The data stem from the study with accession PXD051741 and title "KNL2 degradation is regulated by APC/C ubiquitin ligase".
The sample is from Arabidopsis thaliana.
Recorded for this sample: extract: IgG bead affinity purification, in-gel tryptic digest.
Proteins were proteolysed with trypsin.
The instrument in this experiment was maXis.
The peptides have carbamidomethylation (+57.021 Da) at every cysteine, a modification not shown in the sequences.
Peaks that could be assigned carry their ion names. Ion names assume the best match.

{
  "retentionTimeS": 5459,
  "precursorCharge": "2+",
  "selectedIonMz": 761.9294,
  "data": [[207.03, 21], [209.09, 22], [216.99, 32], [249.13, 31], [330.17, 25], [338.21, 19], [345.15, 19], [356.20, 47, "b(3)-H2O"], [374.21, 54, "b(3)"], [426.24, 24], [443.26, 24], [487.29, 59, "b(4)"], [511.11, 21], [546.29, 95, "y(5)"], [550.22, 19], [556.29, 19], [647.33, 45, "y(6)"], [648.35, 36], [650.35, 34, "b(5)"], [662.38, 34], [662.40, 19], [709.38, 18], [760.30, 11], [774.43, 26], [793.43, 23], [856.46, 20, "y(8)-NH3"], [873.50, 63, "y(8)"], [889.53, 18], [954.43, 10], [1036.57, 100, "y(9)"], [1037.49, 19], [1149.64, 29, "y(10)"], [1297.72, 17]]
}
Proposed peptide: [+26.0157]-LSFLYLITGNLDK - 40%
Measured neutral mass: 1521.844 Da